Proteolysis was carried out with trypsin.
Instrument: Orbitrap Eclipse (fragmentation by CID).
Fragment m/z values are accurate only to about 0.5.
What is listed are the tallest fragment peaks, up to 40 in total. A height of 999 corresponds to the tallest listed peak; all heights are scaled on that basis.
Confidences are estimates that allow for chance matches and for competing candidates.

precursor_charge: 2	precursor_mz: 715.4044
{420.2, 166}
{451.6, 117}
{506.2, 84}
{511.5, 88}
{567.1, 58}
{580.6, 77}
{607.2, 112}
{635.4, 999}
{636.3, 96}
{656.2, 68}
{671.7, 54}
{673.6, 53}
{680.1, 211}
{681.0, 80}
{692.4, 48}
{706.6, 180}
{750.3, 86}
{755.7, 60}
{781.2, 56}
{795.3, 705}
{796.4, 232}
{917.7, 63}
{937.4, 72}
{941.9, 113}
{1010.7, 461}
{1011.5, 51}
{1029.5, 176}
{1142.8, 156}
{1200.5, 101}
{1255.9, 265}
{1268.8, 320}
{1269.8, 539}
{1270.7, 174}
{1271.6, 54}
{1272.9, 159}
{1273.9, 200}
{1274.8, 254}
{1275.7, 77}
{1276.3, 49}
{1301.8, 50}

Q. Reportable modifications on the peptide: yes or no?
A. Yes - a TMTpro tag on the N-terminus.

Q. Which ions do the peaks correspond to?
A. y(5) at 635.4, b(4) at 795.3, y(8) at 1010.7, b(4) iso1 at 796.4, b(3) at 680.1, precursor-H2O++ at 706.6, b(6) at 1029.5, b(1) at 420.2, b(7) at 1142.8, y(5) iso1 at 636.3, y(6) at 750.3, y(8)++ at 506.2, b(3) iso1 at 681.0, b(2) at 567.1

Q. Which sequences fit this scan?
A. [TMTpro]-DFIDSFLIR (very strong)

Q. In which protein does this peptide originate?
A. Cytochrome P450 2A4 (Cyp2a4, P15392), residues 266 to 274 (shared; other genes: 1).